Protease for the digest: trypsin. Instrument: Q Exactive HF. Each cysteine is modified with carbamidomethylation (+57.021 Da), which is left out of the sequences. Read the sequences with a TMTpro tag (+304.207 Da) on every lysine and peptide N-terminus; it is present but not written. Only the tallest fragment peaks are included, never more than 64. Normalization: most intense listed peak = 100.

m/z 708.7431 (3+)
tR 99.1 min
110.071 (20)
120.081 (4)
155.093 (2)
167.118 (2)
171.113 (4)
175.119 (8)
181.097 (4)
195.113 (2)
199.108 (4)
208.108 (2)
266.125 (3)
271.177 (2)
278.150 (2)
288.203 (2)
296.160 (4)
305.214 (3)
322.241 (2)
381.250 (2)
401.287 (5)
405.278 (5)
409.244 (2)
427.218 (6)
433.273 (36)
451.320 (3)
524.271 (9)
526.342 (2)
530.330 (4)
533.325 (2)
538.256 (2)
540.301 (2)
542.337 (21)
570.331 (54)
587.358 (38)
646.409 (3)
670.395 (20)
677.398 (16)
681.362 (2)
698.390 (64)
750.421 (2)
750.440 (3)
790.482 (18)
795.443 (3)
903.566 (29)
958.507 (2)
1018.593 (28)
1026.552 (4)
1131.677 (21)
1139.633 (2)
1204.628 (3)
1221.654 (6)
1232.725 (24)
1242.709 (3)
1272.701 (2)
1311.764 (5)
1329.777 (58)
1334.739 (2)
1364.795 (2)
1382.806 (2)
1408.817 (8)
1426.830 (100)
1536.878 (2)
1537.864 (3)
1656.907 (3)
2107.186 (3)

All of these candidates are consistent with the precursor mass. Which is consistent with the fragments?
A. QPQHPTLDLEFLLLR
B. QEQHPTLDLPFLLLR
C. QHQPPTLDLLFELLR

Result: C, QHQPPTLDLLFELLR. Matching b and y ions: 14 for A, 4 for B and 18 for C.

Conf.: 99%
Labelled peaks: 175.12 y1 | 288.20 y2 | 401.29 y3 | 530.33 y4 | 677.40 y5 | 790.48 y6 | 903.57 y7 | 1018.59 y8 | 1131.68 y9 | 1232.73 y10 | 1329.78 y11 | 1426.83 y12 | 433.27 b1 | 570.33 b2 | 698.39 b3 | 795.44 b4 | 1221.65 b8 | 1334.74 b9 | 271.18 y2-NH3 | 1311.76 y11-H2O | 1408.82 y12-H2O | 1536.88 y13-H2O | 1537.86 y13-NH3 | 681.36 b3-NH3 | 1204.63 b8-NH3 | 405.28 a1 | 542.34 a2 | 670.40 a3 | 167.12 int. PP-CO | 171.11 int. PT-CO | 181.10 int. PT-H2O | 195.11 int. PP | 199.11 int. PT | 266.13 int. HQ | 278.15 int. PPT-H2O | 296.16 int. PPT | 409.24 int. PPTL | 427.22 int. PTLD | 524.27 int. PPTLD | 540.30 int. PTLDL | 110.07 H immonium | 120.08 F immonium | 305.21 intact tag